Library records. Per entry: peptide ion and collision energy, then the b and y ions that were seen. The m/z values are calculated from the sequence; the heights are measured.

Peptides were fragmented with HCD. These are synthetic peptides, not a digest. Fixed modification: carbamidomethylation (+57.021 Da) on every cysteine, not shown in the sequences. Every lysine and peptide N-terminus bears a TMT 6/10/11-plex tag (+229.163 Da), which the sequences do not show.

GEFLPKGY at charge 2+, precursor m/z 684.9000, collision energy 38
287.192 / 11 b1
416.234 / 39 b2
563.303 / 55 b3
565.852 / 16 b6^2+
594.363 / 8 b7^2+
596.361 / 5 y3
676.387 / 73 b4
693.413 / 100 y4
773.440 / 2 b5
806.497 / 11 y5
953.566 / 6 y6
1082.608 / 2 y7

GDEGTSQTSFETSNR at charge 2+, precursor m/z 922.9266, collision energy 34
175.119 / 40 y1
402.219 / 100 b2
477.242 / 60 y4
531.261 / 60 b3
904.421 / 40 b7

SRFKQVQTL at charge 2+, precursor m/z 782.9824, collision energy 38
132.102 / 5 y1
233.150 / 8 y2
317.202 / 4 b1
361.208 / 2 y3
473.303 / 14 b2
489.318 / 9 b4^2+
553.348 / 43 b5^2+
602.882 / 40 b6^2+
620.372 / 5 b3
666.911 / 100 b7^2+
717.435 / 31 b8^2+
945.593 / 4 y6
1092.661 / 5 y7
1105.688 / 4 b5
1204.757 / 5 b6
1248.763 / 3 y8
1332.815 / 3 b7

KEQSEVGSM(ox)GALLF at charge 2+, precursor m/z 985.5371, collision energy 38
166.086 / 6 y1
279.170 / 11 y2
587.428 / 19 b1
608.851 / 68 b7^2+
652.367 / 100 b8^2+
716.471 / 15 b2
725.884 / 37 b9^2+
754.380 / 100 y7
789.914 / 61 b11^2+
844.529 / 11 b3
846.456 / 10 b12^2+
931.561 / 10 b4
1060.604 / 37 b5
1159.672 / 16 b6
1216.694 / 11 b7
1303.726 / 8 b8

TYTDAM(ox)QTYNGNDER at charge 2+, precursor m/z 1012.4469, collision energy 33
175.119 / 28 y1
304.162 / 100 y2
331.218 / 28 b1
419.188 / 4 y3
494.281 / 16 b2
533.231 / 2 y4
590.253 / 6 y5
595.329 / 14 b3
704.296 / 9 y6
710.356 / 76 b4
781.393 / 16 b5
867.359 / 10 y7
928.428 / 5 b6
968.407 / 9 y8
1056.487 / 5 b7
1096.465 / 6 y9
1157.535 / 4 b8
1314.538 / 6 y11
1429.565 / 2 y12
1530.613 / 3 y13
1720.732 / 3 b13

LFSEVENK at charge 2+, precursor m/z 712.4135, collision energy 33
343.254 / 100 b1
376.276 / 30 y1
490.323 / 81 b2
577.355 / 15 b3
619.361 / 30 y3
706.397 / 37 b4
718.430 / 26 y4
805.466 / 15 b5
847.472 / 11 y5
934.508 / 33 b6
1048.551 / 7 b7
1081.573 / 26 y7